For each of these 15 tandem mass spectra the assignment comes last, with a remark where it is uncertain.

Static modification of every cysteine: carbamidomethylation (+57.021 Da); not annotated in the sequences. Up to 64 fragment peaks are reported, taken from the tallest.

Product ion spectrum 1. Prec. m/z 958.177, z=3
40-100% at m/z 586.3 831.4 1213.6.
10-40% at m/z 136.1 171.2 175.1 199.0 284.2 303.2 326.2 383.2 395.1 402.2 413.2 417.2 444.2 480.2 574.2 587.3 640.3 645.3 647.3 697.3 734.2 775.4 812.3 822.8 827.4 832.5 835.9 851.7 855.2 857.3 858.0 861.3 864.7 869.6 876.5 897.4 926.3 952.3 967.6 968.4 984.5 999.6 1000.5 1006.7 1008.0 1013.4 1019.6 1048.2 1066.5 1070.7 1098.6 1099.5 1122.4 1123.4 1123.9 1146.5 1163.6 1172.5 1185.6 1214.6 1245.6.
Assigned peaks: nothing assigned
Best match: no confident match

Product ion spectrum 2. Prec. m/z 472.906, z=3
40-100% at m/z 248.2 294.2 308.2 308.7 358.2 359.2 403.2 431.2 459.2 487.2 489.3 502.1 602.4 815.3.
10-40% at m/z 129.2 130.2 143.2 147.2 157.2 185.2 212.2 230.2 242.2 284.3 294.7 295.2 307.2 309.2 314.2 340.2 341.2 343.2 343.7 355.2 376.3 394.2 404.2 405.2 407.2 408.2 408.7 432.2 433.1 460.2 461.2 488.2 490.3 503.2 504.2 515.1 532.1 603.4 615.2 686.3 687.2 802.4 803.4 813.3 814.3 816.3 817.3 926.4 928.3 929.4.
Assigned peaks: nothing assigned
Best match: unknown

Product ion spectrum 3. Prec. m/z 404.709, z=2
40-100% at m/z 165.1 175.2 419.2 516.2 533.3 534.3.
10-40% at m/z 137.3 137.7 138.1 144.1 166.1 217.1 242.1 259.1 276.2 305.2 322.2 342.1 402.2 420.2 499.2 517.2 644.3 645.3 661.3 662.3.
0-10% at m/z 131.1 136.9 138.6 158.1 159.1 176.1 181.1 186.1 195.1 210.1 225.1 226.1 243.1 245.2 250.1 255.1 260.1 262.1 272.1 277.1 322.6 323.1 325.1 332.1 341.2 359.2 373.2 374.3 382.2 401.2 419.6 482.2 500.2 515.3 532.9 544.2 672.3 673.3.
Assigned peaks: nothing assigned
Best match: no confident match

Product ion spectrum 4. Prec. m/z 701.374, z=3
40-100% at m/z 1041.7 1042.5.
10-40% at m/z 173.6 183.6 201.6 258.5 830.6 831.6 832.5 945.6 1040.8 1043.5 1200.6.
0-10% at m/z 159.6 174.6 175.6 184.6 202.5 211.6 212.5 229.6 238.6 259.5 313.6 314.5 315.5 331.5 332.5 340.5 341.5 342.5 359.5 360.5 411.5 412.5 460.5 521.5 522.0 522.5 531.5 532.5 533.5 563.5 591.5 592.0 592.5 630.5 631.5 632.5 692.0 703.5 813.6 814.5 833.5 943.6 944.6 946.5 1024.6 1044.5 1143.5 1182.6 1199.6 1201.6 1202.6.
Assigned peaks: nothing assigned
Best match: no reliable match

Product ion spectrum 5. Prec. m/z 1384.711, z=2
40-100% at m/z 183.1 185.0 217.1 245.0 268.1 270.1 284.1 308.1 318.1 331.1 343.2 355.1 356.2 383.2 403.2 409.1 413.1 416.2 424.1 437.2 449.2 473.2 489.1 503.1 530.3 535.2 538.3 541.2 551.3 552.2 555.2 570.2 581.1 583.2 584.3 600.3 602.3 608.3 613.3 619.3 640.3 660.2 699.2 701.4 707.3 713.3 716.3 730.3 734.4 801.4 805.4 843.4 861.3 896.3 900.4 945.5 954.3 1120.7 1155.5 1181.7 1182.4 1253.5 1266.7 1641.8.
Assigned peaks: nothing assigned
Best match: not identified

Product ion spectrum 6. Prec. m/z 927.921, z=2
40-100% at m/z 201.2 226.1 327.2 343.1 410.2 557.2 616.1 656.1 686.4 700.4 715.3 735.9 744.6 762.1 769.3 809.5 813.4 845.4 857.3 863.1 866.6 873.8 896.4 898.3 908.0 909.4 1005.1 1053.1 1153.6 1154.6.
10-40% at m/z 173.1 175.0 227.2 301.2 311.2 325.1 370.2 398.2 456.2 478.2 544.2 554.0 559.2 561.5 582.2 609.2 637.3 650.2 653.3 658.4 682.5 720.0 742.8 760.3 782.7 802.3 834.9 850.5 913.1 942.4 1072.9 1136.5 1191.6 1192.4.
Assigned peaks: nothing assigned
Best match: unassigned

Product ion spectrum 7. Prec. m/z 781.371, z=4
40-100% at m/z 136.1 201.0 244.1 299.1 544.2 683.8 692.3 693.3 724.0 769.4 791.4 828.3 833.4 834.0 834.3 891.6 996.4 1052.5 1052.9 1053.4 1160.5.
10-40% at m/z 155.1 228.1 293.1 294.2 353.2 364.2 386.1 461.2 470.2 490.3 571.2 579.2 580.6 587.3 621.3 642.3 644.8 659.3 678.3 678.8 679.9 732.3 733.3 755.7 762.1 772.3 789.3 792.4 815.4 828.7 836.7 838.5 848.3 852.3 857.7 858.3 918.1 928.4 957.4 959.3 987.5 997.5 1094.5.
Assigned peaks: nothing assigned
Best match: no peptide assigned

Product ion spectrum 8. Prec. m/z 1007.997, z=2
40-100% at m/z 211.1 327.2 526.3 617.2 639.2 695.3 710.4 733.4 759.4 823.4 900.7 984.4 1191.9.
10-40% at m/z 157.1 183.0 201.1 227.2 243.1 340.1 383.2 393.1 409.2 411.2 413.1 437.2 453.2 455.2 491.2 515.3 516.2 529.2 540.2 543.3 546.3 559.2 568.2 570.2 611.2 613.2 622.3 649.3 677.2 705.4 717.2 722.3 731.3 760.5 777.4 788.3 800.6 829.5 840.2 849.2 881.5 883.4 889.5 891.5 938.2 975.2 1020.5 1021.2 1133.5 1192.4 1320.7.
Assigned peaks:
y3: 393.1
y6: 823.4
y14++: 829.5
b2: 243.1
b4: 455.2
b5: 568.2
b8: 883.4
b11: 1192.4
b3-H2O: 340.1
b4-H2O: 437.2
a5: 540.2
Best match: LEDPIEADLPVPM[Oxidation]WM[Oxidation]VK, likely

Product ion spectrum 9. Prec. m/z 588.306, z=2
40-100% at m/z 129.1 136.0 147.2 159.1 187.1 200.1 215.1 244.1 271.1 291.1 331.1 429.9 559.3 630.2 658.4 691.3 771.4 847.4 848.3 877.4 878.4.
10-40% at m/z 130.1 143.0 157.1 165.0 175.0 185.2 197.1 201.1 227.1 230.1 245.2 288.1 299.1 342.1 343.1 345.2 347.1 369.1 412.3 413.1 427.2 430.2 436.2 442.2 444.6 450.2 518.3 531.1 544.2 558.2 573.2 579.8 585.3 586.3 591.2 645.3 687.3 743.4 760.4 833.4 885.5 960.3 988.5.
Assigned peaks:
y1: 147.2
y3: 347.1
y7: 833.4
b3: 343.1
y1-H2O: 129.1
y6-H2O: 687.3
imm. W: 159.1
Best match: QLTQDGWVTK, long shot

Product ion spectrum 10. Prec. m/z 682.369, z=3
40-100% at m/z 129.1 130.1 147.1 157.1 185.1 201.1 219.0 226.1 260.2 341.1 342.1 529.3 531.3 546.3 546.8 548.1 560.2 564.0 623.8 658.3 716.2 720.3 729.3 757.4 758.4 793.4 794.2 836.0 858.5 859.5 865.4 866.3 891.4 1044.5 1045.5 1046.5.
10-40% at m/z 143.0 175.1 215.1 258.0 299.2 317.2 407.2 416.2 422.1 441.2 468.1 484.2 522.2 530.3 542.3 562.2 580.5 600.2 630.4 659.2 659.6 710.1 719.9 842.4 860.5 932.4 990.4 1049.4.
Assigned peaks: nothing assigned
Best match: unidentified

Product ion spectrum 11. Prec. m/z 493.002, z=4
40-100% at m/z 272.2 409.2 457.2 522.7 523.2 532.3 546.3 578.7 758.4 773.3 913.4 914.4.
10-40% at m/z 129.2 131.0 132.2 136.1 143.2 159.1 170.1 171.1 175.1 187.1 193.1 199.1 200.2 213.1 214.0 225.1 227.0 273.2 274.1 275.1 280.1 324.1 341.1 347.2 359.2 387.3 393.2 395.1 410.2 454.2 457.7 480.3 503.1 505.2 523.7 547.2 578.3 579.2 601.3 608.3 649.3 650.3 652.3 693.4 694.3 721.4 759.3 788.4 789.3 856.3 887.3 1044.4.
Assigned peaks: nothing assigned
Best match: no peptide assigned

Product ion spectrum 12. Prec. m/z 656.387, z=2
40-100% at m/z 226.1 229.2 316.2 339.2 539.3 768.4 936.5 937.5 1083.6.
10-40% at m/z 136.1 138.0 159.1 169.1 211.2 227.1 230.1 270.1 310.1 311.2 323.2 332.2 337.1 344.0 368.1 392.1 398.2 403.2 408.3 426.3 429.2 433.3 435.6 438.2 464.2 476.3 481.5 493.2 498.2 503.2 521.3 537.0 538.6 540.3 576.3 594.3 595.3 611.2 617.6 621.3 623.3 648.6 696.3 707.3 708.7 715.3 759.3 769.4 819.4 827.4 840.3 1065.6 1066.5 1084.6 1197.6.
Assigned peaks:
y2: 229.2
b2: 230.1
b7: 768.4
b9: 936.5
b10: 1083.6
y2-H2O: 211.2
y4-H2O: 429.2
b3-NH3: 310.1
b4-NH3: 438.2
b10-NH3: 1066.5
b10-H2O or y10-NH3: 1065.6
b7 isotope: 769.4
b9 isotope: 937.5
b10 isotope: 1084.6
Best match: TKPQLSLPAFLP, very likely
Mods: none; Protein match: ABC-1 (Tery_3296, Q10ZC0); Organism: Trichodesmium erythraeum

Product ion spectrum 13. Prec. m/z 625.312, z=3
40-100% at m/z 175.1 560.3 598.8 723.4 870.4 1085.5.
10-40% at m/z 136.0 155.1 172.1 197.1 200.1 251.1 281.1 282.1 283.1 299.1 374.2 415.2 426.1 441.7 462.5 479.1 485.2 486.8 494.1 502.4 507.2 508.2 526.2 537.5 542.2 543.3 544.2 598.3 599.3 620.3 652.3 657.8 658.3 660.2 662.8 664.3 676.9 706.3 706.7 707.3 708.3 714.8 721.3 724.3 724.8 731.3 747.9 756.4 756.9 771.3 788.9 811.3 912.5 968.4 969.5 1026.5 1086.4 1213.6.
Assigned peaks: nothing assigned
Best match: not identified

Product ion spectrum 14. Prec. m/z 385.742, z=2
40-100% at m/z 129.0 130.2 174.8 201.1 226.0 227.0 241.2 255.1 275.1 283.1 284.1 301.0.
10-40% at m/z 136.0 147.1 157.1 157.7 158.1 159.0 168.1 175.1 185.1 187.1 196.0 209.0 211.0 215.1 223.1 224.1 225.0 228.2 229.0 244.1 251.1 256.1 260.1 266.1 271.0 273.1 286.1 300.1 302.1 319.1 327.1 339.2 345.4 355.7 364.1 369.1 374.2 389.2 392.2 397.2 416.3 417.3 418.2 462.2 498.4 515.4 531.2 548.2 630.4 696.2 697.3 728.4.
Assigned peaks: nothing assigned
Best match: no reliable match

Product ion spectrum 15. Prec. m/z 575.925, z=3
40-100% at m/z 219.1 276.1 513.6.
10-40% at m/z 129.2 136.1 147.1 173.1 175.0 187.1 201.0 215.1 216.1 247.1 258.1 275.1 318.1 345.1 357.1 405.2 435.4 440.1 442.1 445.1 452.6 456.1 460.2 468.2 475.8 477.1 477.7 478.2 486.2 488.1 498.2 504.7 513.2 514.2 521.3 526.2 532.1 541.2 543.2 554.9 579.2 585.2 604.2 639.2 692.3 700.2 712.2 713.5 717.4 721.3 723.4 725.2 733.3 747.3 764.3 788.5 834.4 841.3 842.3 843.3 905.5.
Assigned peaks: nothing assigned
Best match: unknown

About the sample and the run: Sample origin: Trichodesmium erythraeum IMS101. Trichodesmium erythraeum IMS101 was grown under replete, iron-limited, phosphorus-limited and Fe/P co-limited conditions. Cell lines had been selected under 380 or 750 ppm CO2 for about 7 years. The study compares label-free proteomes across nutrient and CO2 treatments with three biological replicates each. Sample conditions: strain: IMS101. The digestion used trypsin. The instrument in this experiment was Orbitrap Fusion. MS2 resolution: low (0.5 m/z tolerance).